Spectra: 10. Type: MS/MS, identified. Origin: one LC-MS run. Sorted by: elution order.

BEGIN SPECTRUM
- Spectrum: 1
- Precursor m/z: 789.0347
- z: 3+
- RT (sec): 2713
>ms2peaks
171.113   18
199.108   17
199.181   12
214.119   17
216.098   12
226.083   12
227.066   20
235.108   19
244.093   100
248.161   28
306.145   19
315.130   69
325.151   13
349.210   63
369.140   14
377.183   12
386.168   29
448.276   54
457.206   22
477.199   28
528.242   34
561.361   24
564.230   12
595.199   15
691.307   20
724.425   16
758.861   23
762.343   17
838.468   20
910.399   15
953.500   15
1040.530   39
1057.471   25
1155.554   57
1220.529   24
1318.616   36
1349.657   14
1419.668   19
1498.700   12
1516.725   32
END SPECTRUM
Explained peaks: b2 = 244.093, b3 = 315.130, y3 = 349.210, y10 = 1155.554, y4 = 448.276, y9 = 1040.530, y11 = 1318.616, b6 = 528.242, y13 = 1516.725, b4 = 386.168, y2 = 248.161, PTYD internal = 477.199, y5 = 561.361, y13^2 = 758.861, b5 = 457.206, y7 = 838.468, b7 = 691.307, b2-NH3 = 227.066, AY internal = 235.108, y12 = 1419.668, AAY internal = 306.145, PT-CO internal = 171.113, AAA internal = 214.119, b8 = 762.343, PT internal = 199.108, y6 = 724.425, y8 = 953.500, b4-NH3 = 369.140, a2 = 216.098, AAAY internal = 377.183, PTYDS internal = 564.230, y13-H2O = 1498.700, b2-H2O = 226.083
Interpretation: DQAAAAYASPTYDSDNYIVTTK (very strong)

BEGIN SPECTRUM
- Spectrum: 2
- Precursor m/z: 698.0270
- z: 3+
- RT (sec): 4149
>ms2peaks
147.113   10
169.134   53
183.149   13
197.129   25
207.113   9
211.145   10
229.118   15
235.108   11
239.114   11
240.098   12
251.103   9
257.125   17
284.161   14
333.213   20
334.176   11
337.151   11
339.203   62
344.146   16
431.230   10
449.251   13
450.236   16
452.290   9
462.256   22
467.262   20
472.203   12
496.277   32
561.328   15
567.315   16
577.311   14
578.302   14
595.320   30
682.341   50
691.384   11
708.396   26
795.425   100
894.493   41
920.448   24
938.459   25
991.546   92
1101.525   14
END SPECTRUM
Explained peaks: y7 = 795.425, y9 = 991.546, QPL internal = 339.203, PV-CO internal = 169.134, PLQLDD internal = 682.341, y8 = 894.493, y9^2 = 496.277, b5 = 595.320, b8 = 938.459, PV internal = 197.129, b8-H2O = 920.448, y4 = 462.256, b4 = 467.262, y3 = 333.213, b2 = 257.125, LDD internal = 344.146, PLQLD internal = 567.315, b4-NH3 = 450.236, y5 = 561.328, LD internal = 229.118, b9 = 1101.525, b5-H2O = 577.311, PVS internal = 284.161, PL-CO internal = 183.149, b4-H2O = 449.251, QLDD internal = 472.203, b2-NH3 = 240.098, b2-H2O = 239.114, b3-NH3 = 337.151, VSF internal = 334.176, b6-NH3 = 691.384, SF internal = 235.108, y1 = 147.113, PVSF internal = 431.230, PL internal = 211.145, SF-CO internal = 207.113, PLQL internal = 452.290
Interpretation: QQPLQLDDYPVSFVESVK (very strong)

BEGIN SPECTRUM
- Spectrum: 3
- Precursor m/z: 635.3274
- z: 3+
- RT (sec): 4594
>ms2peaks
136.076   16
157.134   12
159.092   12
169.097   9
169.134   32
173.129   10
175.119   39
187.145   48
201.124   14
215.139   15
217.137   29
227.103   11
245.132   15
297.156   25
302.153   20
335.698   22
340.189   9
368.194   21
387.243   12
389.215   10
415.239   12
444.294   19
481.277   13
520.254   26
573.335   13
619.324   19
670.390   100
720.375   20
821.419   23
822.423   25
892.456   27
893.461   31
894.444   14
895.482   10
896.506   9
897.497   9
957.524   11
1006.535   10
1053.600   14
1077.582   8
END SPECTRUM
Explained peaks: y6 = 670.390, y1 = 175.119, y6^2 = 335.698, y4 = 444.294, y5 = 573.335, y9 = 957.524, PEL internal = 340.189
Interpretation: ADQGDLISFGMVPELVGR (strong)
Probably co-isolated: LMGILPAQALATTVMVDR, 3+, precursor 634.02. Ions: b2 = 245.132, b3 = 302.153, y3 = 389.215, b4 = 415.239, y4 = 520.254, y5 = 619.324, y6 = 720.375, y7 = 821.419, y8 = 892.456

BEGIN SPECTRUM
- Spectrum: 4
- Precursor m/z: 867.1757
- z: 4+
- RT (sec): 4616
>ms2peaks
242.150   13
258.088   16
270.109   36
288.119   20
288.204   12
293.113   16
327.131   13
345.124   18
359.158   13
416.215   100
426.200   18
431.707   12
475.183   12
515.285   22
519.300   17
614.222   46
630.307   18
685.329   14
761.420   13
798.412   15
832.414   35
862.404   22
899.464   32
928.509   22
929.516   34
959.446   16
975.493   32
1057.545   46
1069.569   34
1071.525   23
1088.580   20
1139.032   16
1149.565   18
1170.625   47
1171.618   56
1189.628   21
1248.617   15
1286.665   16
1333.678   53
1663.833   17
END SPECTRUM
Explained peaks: y4 = 416.215, b11-H2O = 1171.618, PC[Carbamidomethyl]SPGD internal = 614.222, PGD internal = 270.109, y15^2 = 832.414, b9 = 975.493, y5 = 515.285, b8 = 862.404, b11 = 1189.628, b10 = 1088.580, PC[Carbamidomethyl]S internal = 345.124, b4 = 426.200, y6 = 630.307, y15 = 1663.833, b12 = 1286.665, y21^2 = 1139.032, b3 = 327.131, b8^2 = 431.707
Interpretation: DPNVIAHDLLTPC[Carbamidomethyl]SPGDPHAIAMNWLDVPGDK (strong)

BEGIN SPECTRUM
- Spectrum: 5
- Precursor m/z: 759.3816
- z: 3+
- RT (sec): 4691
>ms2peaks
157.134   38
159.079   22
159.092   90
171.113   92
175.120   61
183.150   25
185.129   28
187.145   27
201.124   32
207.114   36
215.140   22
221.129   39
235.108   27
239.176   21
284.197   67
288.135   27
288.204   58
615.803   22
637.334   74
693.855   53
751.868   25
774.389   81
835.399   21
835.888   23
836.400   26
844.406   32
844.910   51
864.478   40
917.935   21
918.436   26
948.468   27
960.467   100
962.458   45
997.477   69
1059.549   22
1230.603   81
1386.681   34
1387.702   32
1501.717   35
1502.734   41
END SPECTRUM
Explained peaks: y7 = 960.467, b2 = 171.113, W immonium = 159.092, y6 = 774.389, y10 = 1230.603, y5 = 637.334, b3 = 284.197, y1 = 175.120, y2 = 288.204, y12^2 = 693.855, y14^2 isotope = 844.910, b14 = 1502.734, AI-CO internal = 157.134, SF-CO internal = 207.114, y13 = 1501.717, y12 = 1386.681, y14^2 = 844.406, AI internal = 185.129, SF internal = 235.108, y15^2 isotope = 918.436, y14-NH3^2 = 835.888, y10^2 = 615.803, y8 = 1059.549, y14-H2O^2 = 835.399, y15^2 = 917.935
Interpretation: VAIASFWDGVGNVWHGYELR (very strong)

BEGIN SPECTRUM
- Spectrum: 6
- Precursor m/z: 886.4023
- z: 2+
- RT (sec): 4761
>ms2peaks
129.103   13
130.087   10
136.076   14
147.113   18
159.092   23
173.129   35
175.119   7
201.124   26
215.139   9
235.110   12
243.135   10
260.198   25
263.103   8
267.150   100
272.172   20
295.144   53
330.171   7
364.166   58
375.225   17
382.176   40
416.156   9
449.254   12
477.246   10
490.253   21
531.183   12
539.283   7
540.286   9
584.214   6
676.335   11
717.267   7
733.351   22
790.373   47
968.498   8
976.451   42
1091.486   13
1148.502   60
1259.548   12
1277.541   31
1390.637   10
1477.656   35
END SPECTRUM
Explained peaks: a2 = 267.150, y10 = 1148.502, b3-H2O = 364.166, b2 = 295.144, y7 = 790.373, y8 = 976.451, b3 = 382.176, SL-CO internal = 173.129, y13 = 1477.656, y11 = 1277.541, SL internal = 201.124, y2 = 260.198, W immonium = 159.092, y6 = 733.351, y4 = 490.253, y1 = 147.113, y3 = 375.225, y9 = 1091.486, y1-H2O = 129.103, FS internal = 235.110, y5 = 676.335, LE internal = 243.135, y12 = 1390.637, b4-H2O = 477.246, y1-NH3 = 130.087, GDWG internal = 416.156, LE-CO internal = 215.139
Interpretation: FFSLEGDWGGWDDLK (very strong)

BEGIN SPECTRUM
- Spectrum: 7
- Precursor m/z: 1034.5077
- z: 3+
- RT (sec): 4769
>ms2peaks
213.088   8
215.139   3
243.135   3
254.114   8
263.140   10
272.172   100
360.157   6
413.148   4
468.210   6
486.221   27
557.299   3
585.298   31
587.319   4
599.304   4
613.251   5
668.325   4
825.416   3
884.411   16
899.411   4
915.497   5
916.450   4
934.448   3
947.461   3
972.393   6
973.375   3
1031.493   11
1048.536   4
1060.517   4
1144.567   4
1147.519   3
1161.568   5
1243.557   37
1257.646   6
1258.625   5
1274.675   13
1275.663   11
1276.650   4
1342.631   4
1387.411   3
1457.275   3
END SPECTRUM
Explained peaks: y2 = 272.172, y11 = 1243.557, y5 = 585.298, PSSVD internal = 486.221, y8 = 884.411, b11 = 1274.675, y9 = 1031.493, PD internal = 213.088, PDF internal = 360.157, b11-NH3 = 1257.646, PSDPTD internal = 613.251, b10 = 1161.568, b8-H2O = 916.450, b10-NH3 = 1144.567, y12 = 1342.631, b2 = 215.139, b8 = 934.448, IE internal = 243.135
Interpretation: LTIENFSELNLPSSVDVPDFPSDPTDPR (strong)

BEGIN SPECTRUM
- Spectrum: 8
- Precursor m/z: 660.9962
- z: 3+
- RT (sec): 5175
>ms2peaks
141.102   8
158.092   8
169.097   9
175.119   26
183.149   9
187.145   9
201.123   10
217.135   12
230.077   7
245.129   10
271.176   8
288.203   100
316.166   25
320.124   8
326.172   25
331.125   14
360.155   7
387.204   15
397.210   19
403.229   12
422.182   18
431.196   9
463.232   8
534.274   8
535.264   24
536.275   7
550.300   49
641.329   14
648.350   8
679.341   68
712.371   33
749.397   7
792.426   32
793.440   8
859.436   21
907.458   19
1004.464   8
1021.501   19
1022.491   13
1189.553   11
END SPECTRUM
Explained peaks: y2 = 288.203, y5 = 679.341, y4 = 550.300, b7 = 712.371, y6 = 792.426, y1 = 175.119, PFA internal = 316.166, PID internal = 326.172, b8 = 859.436, y7 = 907.458, b4 = 397.210, y8 = 1021.501, TND internal = 331.125, b6 = 641.329, y3 = 403.229, PF-CO internal = 217.135, b11 = 1189.553, PF internal = 245.129, b2 = 169.097, DPFA internal = 431.196, y2-NH3 = 271.176, a2 = 141.102, PFAF internal = 463.232, y1-NH3 = 158.092, y8-NH3 = 1004.464, ND internal = 230.077, DPF internal = 360.155
Interpretation: APIDPFAFTNDLEFDLR (very strong)

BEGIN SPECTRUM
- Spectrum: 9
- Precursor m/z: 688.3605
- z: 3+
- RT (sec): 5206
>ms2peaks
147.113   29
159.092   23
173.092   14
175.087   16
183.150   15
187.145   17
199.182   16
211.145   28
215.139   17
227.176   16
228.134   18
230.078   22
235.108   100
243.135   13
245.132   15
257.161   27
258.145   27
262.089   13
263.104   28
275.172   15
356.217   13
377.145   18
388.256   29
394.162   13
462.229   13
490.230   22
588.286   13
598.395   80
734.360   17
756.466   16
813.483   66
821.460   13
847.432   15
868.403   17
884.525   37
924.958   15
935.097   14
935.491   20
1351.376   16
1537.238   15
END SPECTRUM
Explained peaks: a2 = 235.108, y5 = 598.395, y8 = 813.483, y9 = 884.525, y3 = 388.256, y1 = 147.113, PL internal = 211.145, b2 = 263.104, y2-NH3 = 258.145, y2-H2O = 257.161, b5 = 490.230, GGL internal = 228.134, b4 = 377.145, b7 = 734.360, y7 = 756.466, LL-CO internal = 199.182, LL internal = 227.176, PL-CO internal = 183.150, LM internal = 245.132, b8 = 847.432, y2 = 275.172, AT internal = 173.092
Interpretation: DFGGLMLLATC[Carbamidomethyl]AGSAPLLQK (very strong)

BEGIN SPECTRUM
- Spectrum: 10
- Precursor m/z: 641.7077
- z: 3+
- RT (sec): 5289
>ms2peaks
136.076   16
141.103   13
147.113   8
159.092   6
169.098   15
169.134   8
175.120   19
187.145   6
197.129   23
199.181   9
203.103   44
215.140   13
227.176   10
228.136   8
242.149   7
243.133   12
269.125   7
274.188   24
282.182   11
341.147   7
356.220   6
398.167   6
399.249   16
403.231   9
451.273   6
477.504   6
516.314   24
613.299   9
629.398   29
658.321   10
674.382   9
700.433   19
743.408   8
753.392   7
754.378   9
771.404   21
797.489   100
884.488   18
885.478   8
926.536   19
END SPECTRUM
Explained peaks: y7 = 797.489, y5 = 629.398, y2 = 274.188, y4 = 516.314, b7 = 771.404, y8 = 926.536, y1 = 175.120, y6 = 700.433, b8 = 884.488, y7^2 = 399.249, PA internal = 169.098, PA-CO internal = 141.103, EL-CO internal = 215.140, EL internal = 243.133, PAL internal = 282.182, LI internal = 227.176, b6 = 658.321, y3 = 403.231, LI-CO internal = 199.181, b7-NH3 = 754.378, a7 = 743.408, PNE internal = 341.147, GPN internal = 269.125, b7-H2O = 753.392, ELI internal = 356.220, GPNE internal = 398.167
Interpretation: FGPNELILLEPALLEVR (very strong)

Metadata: Proteins were digested with trypsin. Acquired with HCD fragmentation.